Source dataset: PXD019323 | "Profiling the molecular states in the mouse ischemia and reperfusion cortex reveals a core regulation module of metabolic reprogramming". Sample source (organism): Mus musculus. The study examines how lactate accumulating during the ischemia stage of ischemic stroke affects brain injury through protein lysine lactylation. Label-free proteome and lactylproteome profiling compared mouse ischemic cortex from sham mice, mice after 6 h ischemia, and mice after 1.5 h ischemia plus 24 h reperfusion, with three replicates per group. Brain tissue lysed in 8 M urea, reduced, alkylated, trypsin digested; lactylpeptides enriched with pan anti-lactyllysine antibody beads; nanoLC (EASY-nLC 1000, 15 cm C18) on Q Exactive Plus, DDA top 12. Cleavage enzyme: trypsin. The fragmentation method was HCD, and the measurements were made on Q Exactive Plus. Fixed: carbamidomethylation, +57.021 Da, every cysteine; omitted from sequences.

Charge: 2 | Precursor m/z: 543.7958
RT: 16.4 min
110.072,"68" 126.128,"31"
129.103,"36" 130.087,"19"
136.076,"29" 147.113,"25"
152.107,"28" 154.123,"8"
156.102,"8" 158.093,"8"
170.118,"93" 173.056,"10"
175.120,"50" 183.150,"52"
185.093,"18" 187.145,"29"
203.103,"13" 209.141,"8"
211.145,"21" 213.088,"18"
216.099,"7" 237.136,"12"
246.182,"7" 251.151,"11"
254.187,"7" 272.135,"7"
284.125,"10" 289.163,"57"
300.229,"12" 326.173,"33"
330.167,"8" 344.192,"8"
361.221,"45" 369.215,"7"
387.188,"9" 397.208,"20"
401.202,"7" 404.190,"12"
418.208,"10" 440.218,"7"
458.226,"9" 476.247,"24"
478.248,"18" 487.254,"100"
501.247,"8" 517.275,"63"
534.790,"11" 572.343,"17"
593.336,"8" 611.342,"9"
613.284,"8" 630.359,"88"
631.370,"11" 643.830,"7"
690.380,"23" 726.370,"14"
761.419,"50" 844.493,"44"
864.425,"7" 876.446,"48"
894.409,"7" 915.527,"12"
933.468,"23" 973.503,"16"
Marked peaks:
147.113  y(1)
476.247  y(4)
690.380  y(5)
761.419  y(6)
876.446  y(7)
973.503  y(8)
487.254  y(8)++
211.145  b(2)
326.173  b(3)
397.208  b(4)
611.342  b(5)
129.103  y(1)-H2O
130.087  y(1)-NH3
344.192  y(3)-H2O
478.248  y(8)-H2O++
593.336  b(5)-H2O
183.150  a(2)
369.215  a(4)
534.790  prec-H2O++
284.125  int. PDA
401.202  int. DAK[hydroxyisobutyryl]
Peptide: IPDAK[hydroxyisobutyryl]NNTK
P(correct): 75%
Close rivals: none